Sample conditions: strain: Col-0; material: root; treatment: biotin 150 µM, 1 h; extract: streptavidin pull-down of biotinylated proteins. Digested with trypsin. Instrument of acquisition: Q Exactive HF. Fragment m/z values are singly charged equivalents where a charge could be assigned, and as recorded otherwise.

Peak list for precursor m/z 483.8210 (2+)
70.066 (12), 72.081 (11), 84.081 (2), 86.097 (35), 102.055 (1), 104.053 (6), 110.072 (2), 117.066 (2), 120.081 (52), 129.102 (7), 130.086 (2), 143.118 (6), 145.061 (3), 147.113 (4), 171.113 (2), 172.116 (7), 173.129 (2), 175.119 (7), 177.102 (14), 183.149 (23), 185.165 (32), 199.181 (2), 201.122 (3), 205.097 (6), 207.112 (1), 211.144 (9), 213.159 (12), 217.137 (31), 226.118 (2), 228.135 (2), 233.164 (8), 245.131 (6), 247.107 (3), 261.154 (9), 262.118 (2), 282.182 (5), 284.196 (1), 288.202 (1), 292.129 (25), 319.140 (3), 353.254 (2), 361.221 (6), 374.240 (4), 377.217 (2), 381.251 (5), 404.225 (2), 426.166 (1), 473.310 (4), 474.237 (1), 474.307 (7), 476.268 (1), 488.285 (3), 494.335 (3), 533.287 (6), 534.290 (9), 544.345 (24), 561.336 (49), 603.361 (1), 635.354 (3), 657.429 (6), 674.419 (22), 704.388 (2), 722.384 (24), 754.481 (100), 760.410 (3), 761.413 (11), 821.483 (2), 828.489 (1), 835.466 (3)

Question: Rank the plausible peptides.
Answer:
1. LVPIAVLNK	secure

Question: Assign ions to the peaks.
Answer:
| m/z | ion |
|---|---|
| 70.066 | immonium P |
| 72.081 | immonium V |
| 84.081 | immonium K-NH3 |
| 86.097 | immonium L/I |
| 129.102 | y1-H2O |
| 130.086 | y1-NH3 |
| 147.113 | y1 |
| 185.165 | a2 |
| 213.159 | b2 |
| 261.154 | y2 |
| 282.182 | int(PIA) |
| 284.196 | int(IAV) |
| 374.240 | y3 |
| 381.251 | int(VPIA) |
| 473.310 | y4 |
| 494.335 | b5 |
| 544.345 | y5 |
| 657.429 | y6 |
| 754.481 | y7 |

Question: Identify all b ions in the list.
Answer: b2 and b5.

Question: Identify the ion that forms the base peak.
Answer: m/z 754.481, ion y7, the last 7 residues (PIAVLNK), charge 1+.

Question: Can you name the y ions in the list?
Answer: y1, y2, y3, y4, y5, y6 and y7.